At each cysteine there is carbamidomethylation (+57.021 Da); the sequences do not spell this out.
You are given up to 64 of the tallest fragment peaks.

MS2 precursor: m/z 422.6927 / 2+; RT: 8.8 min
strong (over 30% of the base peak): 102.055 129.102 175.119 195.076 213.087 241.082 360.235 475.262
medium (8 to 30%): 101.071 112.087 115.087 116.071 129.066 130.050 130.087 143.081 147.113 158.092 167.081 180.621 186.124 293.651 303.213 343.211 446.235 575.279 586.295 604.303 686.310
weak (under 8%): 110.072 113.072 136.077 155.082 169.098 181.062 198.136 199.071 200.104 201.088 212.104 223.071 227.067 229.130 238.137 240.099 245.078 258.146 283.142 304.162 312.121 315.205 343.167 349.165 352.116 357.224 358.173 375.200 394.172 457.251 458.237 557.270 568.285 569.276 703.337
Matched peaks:
  175.119 y1
  303.213 y2
  360.235 y3
  475.262 y4
  238.137 y4^2+
  604.303 y5
  241.082 b2
  158.092 y1-NH3
  343.211 y3-NH3
  457.251 y4-H2O
  458.237 y4-NH3
  229.130 y4-H2O^2+
  586.295 y5-H2O
  293.651 y5-H2O^2+
  358.173 y6-H2O^2+
  223.071 b2-H2O
  352.116 b3-H2O
  213.087 a2
  186.124 int. GK
  227.067 int. ED-H2O
  245.078 int. ED
  101.071 Imm-Q
  102.055 Imm-E
  112.087 Imm-R-NH3
Proposed peptide: (pyro)-QEEDGKR
Conf.: high
Matched intensity: 58%; Backbone bonds with an ion: 5 of 6; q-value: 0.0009; Observed mass: 843.371 Da; Residues whose order the peaks leave open: Q1-E2

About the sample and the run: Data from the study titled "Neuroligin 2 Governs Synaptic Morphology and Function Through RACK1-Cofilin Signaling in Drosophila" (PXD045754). Derived from Drosophila melanogaster. The sample: extract: affinity pull-down. Proteins were subjected to digestion with trypsin. Mass spectrometer Q Exactive, fragmentation HCD.